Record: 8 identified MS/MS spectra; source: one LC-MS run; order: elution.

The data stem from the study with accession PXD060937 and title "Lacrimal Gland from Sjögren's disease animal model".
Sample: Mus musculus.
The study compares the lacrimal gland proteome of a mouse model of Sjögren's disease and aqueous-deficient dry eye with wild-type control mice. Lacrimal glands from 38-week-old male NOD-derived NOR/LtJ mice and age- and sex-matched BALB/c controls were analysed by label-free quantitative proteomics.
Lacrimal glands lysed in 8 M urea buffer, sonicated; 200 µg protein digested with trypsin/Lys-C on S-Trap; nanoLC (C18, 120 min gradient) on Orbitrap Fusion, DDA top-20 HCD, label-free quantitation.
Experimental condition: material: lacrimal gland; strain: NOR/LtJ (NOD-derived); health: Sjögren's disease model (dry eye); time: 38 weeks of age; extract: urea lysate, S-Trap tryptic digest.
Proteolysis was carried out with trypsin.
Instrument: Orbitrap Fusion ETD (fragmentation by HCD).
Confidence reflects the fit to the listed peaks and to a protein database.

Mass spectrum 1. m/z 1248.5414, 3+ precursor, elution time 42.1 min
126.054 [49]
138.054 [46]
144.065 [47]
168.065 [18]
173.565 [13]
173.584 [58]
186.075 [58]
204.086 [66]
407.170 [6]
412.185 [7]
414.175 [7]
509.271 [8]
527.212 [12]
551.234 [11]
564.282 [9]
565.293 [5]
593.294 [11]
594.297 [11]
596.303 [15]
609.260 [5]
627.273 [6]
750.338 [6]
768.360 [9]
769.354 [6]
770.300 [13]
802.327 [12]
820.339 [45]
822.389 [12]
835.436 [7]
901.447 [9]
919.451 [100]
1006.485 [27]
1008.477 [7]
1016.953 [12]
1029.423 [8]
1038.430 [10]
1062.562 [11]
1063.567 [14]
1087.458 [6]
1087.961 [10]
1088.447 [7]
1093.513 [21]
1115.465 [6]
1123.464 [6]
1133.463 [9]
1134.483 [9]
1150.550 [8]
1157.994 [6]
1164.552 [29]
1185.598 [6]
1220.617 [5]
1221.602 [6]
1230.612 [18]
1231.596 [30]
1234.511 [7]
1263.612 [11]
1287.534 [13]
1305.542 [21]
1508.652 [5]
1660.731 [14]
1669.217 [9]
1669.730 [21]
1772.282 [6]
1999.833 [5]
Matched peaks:
mz,ion
509.271,y4+
596.303,y5+ +S
822.389,y7+ +PE
919.451,y8+ +P
1006.485,y9+ +S
1093.513,y10+ +S
1164.552,y11+ +A
1263.612,y12+ +V
1016.953,y19++
414.175,b3+ +EFH
551.234,b4+ +H
820.339,b7+ +GPD
1133.463,b10+ +PTD
1234.511,b11+ +T
1305.542,b12+ +A
1087.458,b20++
901.447,y8-H2O+
802.327,b7-H2O+
1115.465,b10-H2O+
1287.534,b12-H2O+
138.054,HexNAc fragment
144.065,HexNAc fragment
168.065,HexNAc-2H2O
186.075,HexNAc-H2O
204.086,HexNAc
1669.217,Y0++
407.170,internal HGPD
412.185,internal PGEQ
527.212,internal PGEQD
1087.961,b20++ isotope
1669.730,Y0++ isotope
Best hit: EFHHGPDPTDTAPGEQDQDVASSPPESSFQK with O-linked sugar of composition HexNAc2 (+406.159 Da) (unlocalised) - 90%

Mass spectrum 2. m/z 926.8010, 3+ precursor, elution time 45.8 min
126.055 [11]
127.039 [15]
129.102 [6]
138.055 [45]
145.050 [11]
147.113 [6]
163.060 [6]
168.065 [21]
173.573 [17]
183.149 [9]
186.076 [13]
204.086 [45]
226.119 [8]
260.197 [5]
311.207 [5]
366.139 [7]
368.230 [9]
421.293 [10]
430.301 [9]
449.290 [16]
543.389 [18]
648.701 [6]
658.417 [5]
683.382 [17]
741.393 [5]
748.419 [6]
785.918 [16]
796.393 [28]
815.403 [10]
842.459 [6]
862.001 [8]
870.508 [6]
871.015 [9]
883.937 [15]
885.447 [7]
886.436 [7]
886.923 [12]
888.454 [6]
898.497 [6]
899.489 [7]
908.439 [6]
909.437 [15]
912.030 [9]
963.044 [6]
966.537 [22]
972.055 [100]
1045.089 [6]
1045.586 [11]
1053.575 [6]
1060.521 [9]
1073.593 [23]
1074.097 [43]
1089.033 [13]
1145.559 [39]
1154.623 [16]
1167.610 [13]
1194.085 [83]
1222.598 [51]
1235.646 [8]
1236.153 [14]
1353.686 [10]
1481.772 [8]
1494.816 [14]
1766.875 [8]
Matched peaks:
mz,ion
147.113,y1+ +K
260.197,y2+ +I
430.301,y4+ +GL
543.389,y5+ +I
658.417,y6+ +D
449.290,b4+
129.102,y1-H2O+
421.293,a4+
138.055,HexNAc fragment
168.065,HexNAc-2H2O
186.076,HexNAc-H2O
204.086,HexNAc
366.139,HexHexNAc
870.508,Y0++
972.055,Y1++
1045.089,Y1+Fuc++
1073.593,Y2++
1154.623,Y3++
1235.646,Y4++
871.015,Y0++ isotope
1045.586,Y1+Fuc++ isotope
1074.097,Y2++ isotope
1236.153,Y4++ isotope
Best hit: VVLHPN[Glycan:HexNAc2Hex3Fuc1]HSVVDIGLIK - 90%
Error: -1.2 ppm
Order not fixed by the main ion series: V1-H4, P5-V10, G13-L14

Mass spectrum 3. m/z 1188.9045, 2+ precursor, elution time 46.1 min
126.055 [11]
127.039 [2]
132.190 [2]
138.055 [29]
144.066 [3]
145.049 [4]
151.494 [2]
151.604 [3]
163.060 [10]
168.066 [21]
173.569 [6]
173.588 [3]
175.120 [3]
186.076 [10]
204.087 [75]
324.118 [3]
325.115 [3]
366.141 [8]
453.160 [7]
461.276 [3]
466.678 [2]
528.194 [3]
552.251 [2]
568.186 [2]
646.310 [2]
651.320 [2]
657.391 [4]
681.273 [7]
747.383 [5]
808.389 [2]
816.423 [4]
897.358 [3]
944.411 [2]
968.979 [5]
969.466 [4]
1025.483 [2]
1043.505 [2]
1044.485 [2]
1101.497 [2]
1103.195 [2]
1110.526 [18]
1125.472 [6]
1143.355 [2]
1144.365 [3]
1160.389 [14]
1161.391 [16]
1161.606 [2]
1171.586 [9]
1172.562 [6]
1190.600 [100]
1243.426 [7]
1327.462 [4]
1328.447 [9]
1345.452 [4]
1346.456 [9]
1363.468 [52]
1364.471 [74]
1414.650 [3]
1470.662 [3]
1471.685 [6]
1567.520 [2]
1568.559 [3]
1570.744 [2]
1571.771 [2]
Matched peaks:
mz,ion
175.120,y1+ +R
324.118,y2+ +C[Methylthio]
453.160,y3+ +E
568.186,y4+ +D
681.273,y5+ +I
138.055,HexNAc fragment
144.066,HexNAc fragment
168.066,HexNAc-2H2O
186.076,HexNAc-H2O
204.087,HexNAc
366.141,HexHexNAc
528.194,Hex2HexNAc
1160.389,Y0+
1363.468,Y1+
1161.391,Y0+ isotope
1364.471,Y1+ isotope
Best hit: N[Glycan:HexNAc2Hex5]C[Methylthio]TDIDEC[Methylthio]R - 90%
Error: -2.1 ppm
Order not fixed by the main ion series: N1-D4

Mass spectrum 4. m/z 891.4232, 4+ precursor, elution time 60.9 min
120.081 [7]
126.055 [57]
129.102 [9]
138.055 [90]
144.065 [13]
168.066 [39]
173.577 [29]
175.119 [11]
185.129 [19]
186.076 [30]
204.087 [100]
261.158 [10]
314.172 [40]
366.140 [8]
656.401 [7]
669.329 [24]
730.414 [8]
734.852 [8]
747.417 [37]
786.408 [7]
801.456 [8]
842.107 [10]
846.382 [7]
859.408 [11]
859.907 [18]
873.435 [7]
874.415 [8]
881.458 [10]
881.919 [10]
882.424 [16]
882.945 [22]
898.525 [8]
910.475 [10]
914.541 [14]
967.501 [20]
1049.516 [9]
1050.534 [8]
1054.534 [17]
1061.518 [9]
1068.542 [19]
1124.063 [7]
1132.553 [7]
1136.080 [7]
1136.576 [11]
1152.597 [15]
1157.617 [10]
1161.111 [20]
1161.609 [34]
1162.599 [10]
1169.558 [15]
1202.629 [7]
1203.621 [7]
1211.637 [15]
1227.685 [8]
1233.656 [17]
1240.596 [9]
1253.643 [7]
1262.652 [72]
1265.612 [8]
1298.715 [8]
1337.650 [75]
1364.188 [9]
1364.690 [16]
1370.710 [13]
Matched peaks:
mz,ion
175.119,y1+ +R
730.414,y6+
801.456,y7+ +A
914.541,y8+ +L
1233.656,y11+ +GFD
1370.710,y12+ +H
261.158,b2+ +LF
138.055,HexNAc fragment
144.065,HexNAc fragment
168.066,HexNAc-2H2O
186.076,HexNAc-H2O
204.087,HexNAc
366.140,HexHexNAc
842.107,Y1+++
1161.111,Y0++
1262.652,Y1++
1364.188,Y2++
120.081,immonium F
1161.609,Y0++ isotope
1364.690,Y2++ isotope
Best hit: LFQPNHTIHGFDLASINIQR carrying about 1241 Da of N-glycan of unsettled composition - 90%

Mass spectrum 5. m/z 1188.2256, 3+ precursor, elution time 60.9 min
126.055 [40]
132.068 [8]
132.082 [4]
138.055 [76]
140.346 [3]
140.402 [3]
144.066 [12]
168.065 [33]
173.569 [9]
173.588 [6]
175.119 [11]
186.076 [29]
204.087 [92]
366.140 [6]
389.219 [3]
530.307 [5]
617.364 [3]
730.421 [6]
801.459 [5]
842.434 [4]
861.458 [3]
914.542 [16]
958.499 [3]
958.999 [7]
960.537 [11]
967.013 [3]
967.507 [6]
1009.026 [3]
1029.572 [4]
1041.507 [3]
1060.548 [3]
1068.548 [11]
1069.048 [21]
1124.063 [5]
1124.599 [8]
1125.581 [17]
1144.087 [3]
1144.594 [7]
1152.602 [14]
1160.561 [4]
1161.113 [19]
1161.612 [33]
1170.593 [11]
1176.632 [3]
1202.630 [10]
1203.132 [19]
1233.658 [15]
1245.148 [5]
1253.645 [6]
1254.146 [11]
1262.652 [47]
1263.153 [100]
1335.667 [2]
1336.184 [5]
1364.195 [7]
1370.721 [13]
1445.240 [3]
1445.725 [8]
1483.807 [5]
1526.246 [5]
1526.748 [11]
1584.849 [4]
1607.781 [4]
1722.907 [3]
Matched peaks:
mz,ion
175.119,y1+ +R
530.307,y4+ +NIQ
730.421,y6+ +SI
801.459,y7+ +A
914.542,y8+ +L
1029.572,y9+ +D
1176.632,y10+ +F
1233.658,y11+ +G
1370.721,y12+ +H
1483.807,y13+ +I
1584.849,y14+ +T
861.458,y15++ +H
967.013,y17++ +PN
389.219,b3+ +LFQ
958.499,y17-NH3++
138.055,HexNAc fragment
144.066,HexNAc fragment
168.065,HexNAc-2H2O
186.076,HexNAc-H2O
204.087,HexNAc
366.140,HexHexNAc
1161.113,Y0++
1262.652,Y1++
1364.195,Y2++
1526.246,Y4++
967.507,y17++ isotope
1161.612,Y0++ isotope
1263.153,Y1++ isotope
1526.748,Y4++ isotope
Best hit: LFQPNHTIHGFDLASINIQR carrying about 1241 Da of N-glycan of unsettled composition - 90%

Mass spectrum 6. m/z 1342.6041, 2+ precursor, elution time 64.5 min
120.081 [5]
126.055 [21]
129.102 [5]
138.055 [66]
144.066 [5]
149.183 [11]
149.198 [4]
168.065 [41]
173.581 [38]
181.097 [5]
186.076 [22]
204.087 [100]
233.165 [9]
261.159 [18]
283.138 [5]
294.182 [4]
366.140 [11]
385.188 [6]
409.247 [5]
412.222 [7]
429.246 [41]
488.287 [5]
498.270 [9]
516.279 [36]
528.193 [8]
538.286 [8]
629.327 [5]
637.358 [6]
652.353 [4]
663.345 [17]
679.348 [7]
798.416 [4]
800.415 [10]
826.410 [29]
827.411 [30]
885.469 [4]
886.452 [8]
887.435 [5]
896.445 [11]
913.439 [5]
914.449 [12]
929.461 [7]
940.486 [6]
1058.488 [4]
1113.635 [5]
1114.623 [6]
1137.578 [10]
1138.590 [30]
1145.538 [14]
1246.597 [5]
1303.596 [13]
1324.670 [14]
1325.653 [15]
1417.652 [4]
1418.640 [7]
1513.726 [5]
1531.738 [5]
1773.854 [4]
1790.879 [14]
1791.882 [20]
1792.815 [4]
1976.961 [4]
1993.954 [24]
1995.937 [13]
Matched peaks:
mz,ion
409.247,y3+ +YVK
538.286,y4+ +E
637.358,y5+ +V
800.415,y6+ +Y
929.461,y7+ +E
1058.488,y8+ +E
1145.538,y9+ +S
1246.597,y10+ +T
1303.596,y11+ +G
1417.652,y12+ +N
261.159,b2+ +LF
488.287,b4+ +LN
129.102,y1-H2O+
1513.726,y13-NH3+
629.327,b6-NH3+
233.165,a2+
138.055,HexNAc fragment
144.066,HexNAc fragment
168.065,HexNAc-2H2O
186.076,HexNAc-H2O
204.087,HexNAc
366.140,HexHexNAc
528.193,Hex2HexNAc
1790.879,Y0+
1993.954,Y1+
120.081,immonium F
1791.882,Y0+ isotope
Best hit: LFLN[Glycan:HexNAc2Hex3]GTSEEYVEYVK via the M+1 peak - 90%
Order not fixed by the main ion series: L1-F2, Y13-K15

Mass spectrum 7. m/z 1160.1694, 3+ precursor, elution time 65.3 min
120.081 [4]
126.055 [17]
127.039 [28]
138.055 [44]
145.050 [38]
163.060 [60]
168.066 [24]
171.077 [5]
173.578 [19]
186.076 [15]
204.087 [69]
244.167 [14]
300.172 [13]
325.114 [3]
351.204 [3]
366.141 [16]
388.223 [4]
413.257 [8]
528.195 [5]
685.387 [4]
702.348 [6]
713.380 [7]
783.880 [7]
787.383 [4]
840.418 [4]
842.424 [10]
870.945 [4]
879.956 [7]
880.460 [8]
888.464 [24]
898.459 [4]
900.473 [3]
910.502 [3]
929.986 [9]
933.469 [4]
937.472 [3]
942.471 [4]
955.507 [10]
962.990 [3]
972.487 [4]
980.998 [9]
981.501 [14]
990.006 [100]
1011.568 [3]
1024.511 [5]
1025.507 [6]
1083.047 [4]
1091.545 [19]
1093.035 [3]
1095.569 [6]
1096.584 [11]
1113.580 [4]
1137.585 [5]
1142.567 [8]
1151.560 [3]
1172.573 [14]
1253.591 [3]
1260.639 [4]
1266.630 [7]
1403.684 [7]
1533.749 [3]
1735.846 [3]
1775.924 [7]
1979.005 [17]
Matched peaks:
mz,ion
244.167,y2+ +PK
300.172,b2+ +LW
413.257,b3+ +L
713.380,b5+ +YH
842.424,b6+ +E
955.507,b7+ +L
1113.580,b9+ +SA
1260.639,b10+ +F
1095.569,b9-H2O+
685.387,a5+
138.055,HexNAc fragment
168.066,HexNAc-2H2O
186.076,HexNAc-H2O
204.087,HexNAc
366.141,HexHexNAc
528.195,Hex2HexNAc
888.464,Y0++
990.006,Y1++
1091.545,Y2++
1172.573,Y3++
1253.591,Y4++
1775.924,Y0+
1979.005,Y1+
120.081,immonium F
Best hit: LWLYHELSAFN[Glycan:HexNAc2Hex8]GTPK - 90%
Error: +0.2 ppm
Order not fixed by the main ion series: L1-W2, Y4-H5, S8-A9, N11-T13, P14-K15

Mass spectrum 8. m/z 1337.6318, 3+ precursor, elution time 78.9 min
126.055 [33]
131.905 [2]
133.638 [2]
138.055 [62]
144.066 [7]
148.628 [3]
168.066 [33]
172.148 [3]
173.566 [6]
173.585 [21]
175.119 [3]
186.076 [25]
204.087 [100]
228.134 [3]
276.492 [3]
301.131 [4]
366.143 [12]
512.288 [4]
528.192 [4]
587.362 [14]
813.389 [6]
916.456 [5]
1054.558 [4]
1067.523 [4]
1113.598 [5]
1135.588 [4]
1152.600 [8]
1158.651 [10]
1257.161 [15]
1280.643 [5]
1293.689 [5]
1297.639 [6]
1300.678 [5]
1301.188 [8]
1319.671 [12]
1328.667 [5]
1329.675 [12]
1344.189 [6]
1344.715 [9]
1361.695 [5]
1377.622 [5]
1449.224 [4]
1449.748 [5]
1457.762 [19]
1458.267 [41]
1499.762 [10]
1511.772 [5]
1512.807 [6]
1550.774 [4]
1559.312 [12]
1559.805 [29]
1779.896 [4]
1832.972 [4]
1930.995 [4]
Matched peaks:
mz,ion
587.362,y5+
1158.651,y10+
916.456,y16++
1930.995,y17+ +V
1257.161,y23++
1300.678,y24++ +S
1344.189,y25++ +S
228.134,b2+ +NL
138.055,HexNAc fragment
144.066,HexNAc fragment
168.066,HexNAc-2H2O
186.076,HexNAc-H2O
204.087,HexNAc
366.143,HexHexNAc
528.192,Hex2HexNAc
1457.762,Y0++
1559.312,Y1++
1301.188,y24++ isotope
1458.267,Y0++ isotope
1559.805,Y1++ isotope
Best hit: N[Glycan:HexNAc3Hex3]LSSPLGLMAVNEEVSDNGRPFPPFVK via the M+1 peak - 90%
Order not fixed by the main ion series: N1-L2, P5-A10, N12-D17, N18-F22, P23-K27